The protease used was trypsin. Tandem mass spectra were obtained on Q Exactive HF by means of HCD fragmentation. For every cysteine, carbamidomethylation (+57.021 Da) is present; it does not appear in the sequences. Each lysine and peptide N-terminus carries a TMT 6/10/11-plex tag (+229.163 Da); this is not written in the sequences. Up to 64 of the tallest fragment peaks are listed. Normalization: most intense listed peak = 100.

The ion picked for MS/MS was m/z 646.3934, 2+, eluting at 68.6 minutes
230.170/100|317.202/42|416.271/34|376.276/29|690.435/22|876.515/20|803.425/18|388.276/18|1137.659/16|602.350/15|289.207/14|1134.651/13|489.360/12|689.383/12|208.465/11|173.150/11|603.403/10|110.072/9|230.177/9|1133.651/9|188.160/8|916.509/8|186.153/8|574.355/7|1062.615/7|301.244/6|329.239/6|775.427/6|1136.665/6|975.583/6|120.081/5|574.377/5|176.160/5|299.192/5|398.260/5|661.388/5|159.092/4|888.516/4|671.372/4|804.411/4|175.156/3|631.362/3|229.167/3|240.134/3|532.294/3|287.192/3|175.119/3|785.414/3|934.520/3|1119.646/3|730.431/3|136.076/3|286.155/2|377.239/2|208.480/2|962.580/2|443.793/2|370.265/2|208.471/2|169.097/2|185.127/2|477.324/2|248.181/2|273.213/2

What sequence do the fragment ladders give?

Since the precursor at m/z 646.3934 has charge 2+, its neutral mass is 1290.772 Da.

y series, reading in from the C-terminus, initial value water plus a proton (19.018):
y1 376.276: +357.258 = K(+229.16)
y2 489.360: +113.084 = L/I
y3 603.403: +114.043 = N
y4 690.435: +87.032 = S
y5 876.515: +186.080 = W
y6 975.583: +99.068 = V
What is left from the last y ion to MH+: 316.20 = S with the terminal +229.16

We read the b series from the N-terminus, starting from a proton (1.007):
b1 317.202: +316.195 = S with the terminal +229.16
b2 416.271: +99.069 = V
b3 602.350: +186.079 = W
b4 689.383: +87.033 = S
b5 803.425: +114.042 = N
b6 916.509: +113.084 = L/I
Delta (MH+ - H2O - last b): 357.26 = K(+229.16)

So the match is SVWSNLK, and its mass works out to 1290.770 Da. The steps do not tell L from I, so the letters chosen there are not shown by the ladders.

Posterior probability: 99%
What each peak is: whole tag at 230.170, b1 at 317.202, b2 at 416.271, y1 at 376.276, y4 at 690.435, y5 at 876.515, b5 at 803.425, a2 at 388.276, b3 at 602.350, a1 at 289.207, y2 at 489.360, b4 at 689.383, y3 at 603.403, b6 at 916.509, a3 at 574.355, a5 at 775.427, y6 at 975.583, b2-H2O at 398.260, a4 at 661.388, Imm-W at 159.092, a6 at 888.516, b4-H2O at 671.372, b5-H2O at 785.414, int. VW at 286.155